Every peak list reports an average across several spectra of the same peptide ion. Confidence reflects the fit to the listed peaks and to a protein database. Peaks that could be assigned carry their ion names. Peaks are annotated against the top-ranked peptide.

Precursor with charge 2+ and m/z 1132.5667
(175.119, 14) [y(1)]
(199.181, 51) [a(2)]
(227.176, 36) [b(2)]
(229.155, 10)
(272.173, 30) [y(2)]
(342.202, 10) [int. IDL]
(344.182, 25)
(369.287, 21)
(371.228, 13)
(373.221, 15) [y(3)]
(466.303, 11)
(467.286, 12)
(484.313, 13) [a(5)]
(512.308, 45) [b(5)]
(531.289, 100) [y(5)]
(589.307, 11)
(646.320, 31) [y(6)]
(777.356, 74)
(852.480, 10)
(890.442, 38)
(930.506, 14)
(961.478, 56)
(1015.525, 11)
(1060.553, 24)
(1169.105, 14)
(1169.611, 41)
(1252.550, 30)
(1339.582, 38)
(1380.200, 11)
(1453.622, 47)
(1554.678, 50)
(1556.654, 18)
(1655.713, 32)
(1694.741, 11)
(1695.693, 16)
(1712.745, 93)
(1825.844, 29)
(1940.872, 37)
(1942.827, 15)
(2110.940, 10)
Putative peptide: IIGIDLGTTNSCVAIM[+15.9949]DGTTPR
ID confidence: good
Mods: oxidation on M16
Matched intensity: 29%
Bond coverage: 7 of 21
Protein: Chaperone protein DnaK (dnaK, P0A6Y8)
Position in protein: 4-25
Species: Escherichia coli
Residues the ladder does not order: G3-D5, L6-M16, G18-T19

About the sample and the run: The sample was obtained from Escherichia coli. MS2 fragmentation method: HCD.